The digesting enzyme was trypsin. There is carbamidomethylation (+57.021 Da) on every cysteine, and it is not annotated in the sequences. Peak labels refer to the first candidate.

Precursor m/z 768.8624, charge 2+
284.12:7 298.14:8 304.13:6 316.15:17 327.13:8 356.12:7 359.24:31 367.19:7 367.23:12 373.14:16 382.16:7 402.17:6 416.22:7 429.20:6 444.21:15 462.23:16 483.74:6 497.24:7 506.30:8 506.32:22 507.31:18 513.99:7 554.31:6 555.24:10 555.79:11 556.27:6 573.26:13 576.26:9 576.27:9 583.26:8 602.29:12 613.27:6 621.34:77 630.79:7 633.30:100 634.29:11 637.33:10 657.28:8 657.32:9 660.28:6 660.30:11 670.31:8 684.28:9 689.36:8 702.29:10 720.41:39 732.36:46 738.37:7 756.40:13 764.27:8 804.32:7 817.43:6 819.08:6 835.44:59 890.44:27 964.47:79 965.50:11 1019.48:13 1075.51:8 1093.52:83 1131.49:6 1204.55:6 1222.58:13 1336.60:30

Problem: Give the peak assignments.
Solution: 359.24 -> y3; 506.32 -> y4; 621.34 -> y5; 720.41 -> y6; 835.44 -> y7; 964.47 -> y8; 1093.52 -> y9; 1336.60 -> y11; 316.15 -> b3; 444.21 -> b4; 573.26 -> b5; 702.29 -> b6; 817.43 -> y7-H2O; 1075.51 -> y9-H2O; 1204.55 -> y10-NH3; 602.29 -> y10-H2O²⁺; 660.30 -> y11-NH3²⁺; 298.14 -> b3-H2O; 555.24 -> b5-H2O; 684.28 -> b6-H2O; 373.14 -> internal DQE

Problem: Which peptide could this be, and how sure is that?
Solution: SIDQEEDVDFLAR 99%

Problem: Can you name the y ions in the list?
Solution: y3, y4, y5, y6, y7, y8, y9 and y11.

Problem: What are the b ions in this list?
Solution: b3, b4, b5 and b6.

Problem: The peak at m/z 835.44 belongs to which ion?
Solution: You are looking at y7 at m/z 835.44, which corresponds to the last 7 residues (DVDFLAR), charge 1+.